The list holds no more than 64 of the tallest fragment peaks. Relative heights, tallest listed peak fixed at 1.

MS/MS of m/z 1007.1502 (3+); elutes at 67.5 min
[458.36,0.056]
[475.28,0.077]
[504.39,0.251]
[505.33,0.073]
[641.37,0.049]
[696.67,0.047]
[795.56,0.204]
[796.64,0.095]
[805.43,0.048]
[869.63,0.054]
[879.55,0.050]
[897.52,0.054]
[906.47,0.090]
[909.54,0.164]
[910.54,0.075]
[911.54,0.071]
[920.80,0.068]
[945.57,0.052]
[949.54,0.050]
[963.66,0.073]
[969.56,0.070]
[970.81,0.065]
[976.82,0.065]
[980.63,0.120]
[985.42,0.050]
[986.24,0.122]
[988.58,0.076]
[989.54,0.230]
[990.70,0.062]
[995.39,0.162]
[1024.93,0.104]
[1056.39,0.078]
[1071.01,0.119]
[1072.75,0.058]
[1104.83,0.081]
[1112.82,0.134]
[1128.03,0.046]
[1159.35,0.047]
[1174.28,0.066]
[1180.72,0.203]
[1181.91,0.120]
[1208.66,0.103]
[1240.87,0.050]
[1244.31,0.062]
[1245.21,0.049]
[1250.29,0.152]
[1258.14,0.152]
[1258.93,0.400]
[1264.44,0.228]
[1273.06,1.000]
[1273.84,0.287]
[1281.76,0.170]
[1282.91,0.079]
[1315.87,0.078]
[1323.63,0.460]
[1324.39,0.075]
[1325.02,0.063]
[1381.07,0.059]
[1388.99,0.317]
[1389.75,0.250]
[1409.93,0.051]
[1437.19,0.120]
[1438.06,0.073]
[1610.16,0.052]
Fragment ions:
ion	m/z
y4	504.39
y7	795.56
y8	909.54
y11	1180.72
y12	1281.76
y13	1409.93
y16^2	906.47
y19^2	1071.01
y23^2	1273.06
y24^2	1323.63
y25^2	1388.99
b4	475.28
b8	879.55
b9	980.63
b11	1208.66
b23^2	1258.93
b26^2	1437.19
y16-H2O^2	897.52
y23-H2O^2	1264.44
b4-NH3	458.36
b18-H2O^2	989.54
y4 M+1	505.33
y7 M+1	796.64
y8 M+1	910.54
y11 M+1	1181.91
y12 M+1	1282.91
Proposed sequence: NKMTPSGYTLDQ[Deamidated]C[Carbamidomethyl]IQTGVDNPGHPFIK - 50% / NKMTPSGYTLDQC[Carbamidomethyl]IQ[Deamidated]TGVDNPGHPFIK - 35% / NKMTPSGYTLDQC[Carbamidomethyl]IQTGVDN[Deamidated]PGHPFIK - 10%
Localization is not certain.
From protein: Creatine kinase S-type, mitochondrial (Ckmt2, Q6P8J7)
Protein positions: 78-104
Species: Mus musculus

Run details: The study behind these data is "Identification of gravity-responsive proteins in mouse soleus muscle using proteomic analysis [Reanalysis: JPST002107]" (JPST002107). This one is from Mus musculus. Protein digestion was performed with trypsin. Instrument = LTQ Orbitrap Elite; fragmentation = CID. Fragment m/z values are accurate only to about 0.5.